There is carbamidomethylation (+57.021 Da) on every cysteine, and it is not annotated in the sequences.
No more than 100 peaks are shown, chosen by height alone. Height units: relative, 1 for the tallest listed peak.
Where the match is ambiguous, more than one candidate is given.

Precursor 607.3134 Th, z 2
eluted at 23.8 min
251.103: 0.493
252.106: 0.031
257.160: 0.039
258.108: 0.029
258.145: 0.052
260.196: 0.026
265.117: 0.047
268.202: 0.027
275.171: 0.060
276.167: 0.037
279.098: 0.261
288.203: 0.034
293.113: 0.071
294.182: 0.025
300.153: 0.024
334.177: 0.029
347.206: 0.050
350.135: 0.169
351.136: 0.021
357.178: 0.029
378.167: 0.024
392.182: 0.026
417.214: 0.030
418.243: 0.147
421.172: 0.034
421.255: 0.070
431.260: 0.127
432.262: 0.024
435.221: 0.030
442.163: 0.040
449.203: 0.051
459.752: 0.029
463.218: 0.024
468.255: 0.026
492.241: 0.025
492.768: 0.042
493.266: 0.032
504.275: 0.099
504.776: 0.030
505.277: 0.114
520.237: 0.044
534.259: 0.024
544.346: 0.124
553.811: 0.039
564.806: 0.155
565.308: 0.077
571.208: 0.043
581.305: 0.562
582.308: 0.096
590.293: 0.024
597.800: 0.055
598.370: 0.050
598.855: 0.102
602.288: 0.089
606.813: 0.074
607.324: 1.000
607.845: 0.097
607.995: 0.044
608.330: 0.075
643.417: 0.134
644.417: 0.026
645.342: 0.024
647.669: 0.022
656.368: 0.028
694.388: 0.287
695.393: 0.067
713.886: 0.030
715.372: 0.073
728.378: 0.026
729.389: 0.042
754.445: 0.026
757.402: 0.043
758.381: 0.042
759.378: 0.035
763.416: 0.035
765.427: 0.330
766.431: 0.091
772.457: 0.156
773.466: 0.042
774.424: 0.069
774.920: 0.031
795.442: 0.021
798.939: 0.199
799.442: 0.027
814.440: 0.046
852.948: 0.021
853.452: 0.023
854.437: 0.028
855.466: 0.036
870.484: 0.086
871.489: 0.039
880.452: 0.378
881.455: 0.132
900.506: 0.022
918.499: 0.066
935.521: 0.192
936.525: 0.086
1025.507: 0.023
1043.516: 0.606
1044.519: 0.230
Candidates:
  AVYDAIYAATR, very high, 99%
Elemental formula: C55H84N14O17
Calculated mass: 1212.6139 Da
Matched intensity: 37%
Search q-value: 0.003
Organism: Myxococcus xanthus
Measured neutral mass: 1212.612 Da
Stretches of unproven order: A1-V2, T10-R11
Fragment annotation: y2 at 276.17, y3 at 347.21, y4 at 418.24, y5 at 581.31, y6 at 694.39, y7 at 765.43, y8 at 880.45, y9 at 1043.52, b3 at 334.18, b4 at 449.20, b5 at 520.24, y9-18 at 1025.51, int YDA at 350.14, int VYD at 378.17, int YDAI at 463.22, int YDA iso1 at 351.14, y5 iso1 at 582.31, y6 iso1 at 695.39, y7 iso1 at 766.43, y8 iso1 at 881.46, y9 iso1 at 1044.52

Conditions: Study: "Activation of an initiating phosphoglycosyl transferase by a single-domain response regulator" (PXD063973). In terms of species, the sample is from Myxococcus xanthus DK 1622. The sample: strain: DK1622 background; material: cells. Digest: trypsin. Acquired on Orbitrap Exploris 480 with HCD.